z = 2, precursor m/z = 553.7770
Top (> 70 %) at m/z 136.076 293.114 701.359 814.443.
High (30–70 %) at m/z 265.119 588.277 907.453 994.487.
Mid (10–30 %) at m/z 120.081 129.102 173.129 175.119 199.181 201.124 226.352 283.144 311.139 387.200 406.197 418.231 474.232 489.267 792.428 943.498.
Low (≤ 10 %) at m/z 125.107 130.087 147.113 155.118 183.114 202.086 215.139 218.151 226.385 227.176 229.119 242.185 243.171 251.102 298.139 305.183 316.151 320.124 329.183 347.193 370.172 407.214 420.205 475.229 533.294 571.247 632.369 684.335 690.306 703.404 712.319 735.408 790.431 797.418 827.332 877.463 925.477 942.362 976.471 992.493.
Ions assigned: y1+ 175.12; y3+ 387.20; y4+ 474.23; y5+ 588.28; y6+ 701.36; y7+ 814.44; b2+ 293.11; b3+ 406.20; y3-NH3+ 370.17; y5-NH3+ 571.25; y6-NH3+ 684.34; y7-NH3+ 797.42; y8-H2O+ 925.48; a2+ 265.12; int. IL-CO 199.18; int. IL 227.18; imm Y 136.08
Peptide: YEILNSPDR
Probability correct: 99%
Competing matches: none close
Mods: none
Formula: C48H75N13O17
Error: -0.8 ppm
Share of listed intensity explained: 53%
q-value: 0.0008
From protein: 14-3-3 protein epsilon (YWHAE, P62258)
Taxon: Homo sapiens
Order not shown by the fragments: Y1-E2, P7-D8

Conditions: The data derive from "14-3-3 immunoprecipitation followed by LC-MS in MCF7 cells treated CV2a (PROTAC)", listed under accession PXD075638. The material is from Homo sapiens. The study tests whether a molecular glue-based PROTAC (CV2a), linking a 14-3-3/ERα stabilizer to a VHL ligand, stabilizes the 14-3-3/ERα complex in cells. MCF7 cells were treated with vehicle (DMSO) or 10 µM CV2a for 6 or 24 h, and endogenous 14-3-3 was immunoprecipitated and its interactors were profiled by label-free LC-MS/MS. Sample conditions: strain: MCF7; material: cells; extract: pan-14-3-3 immunoprecipitation. For digestion, trypsin was used. Precursors were fragmented using HCD; instrument: Orbitrap Exploris 480.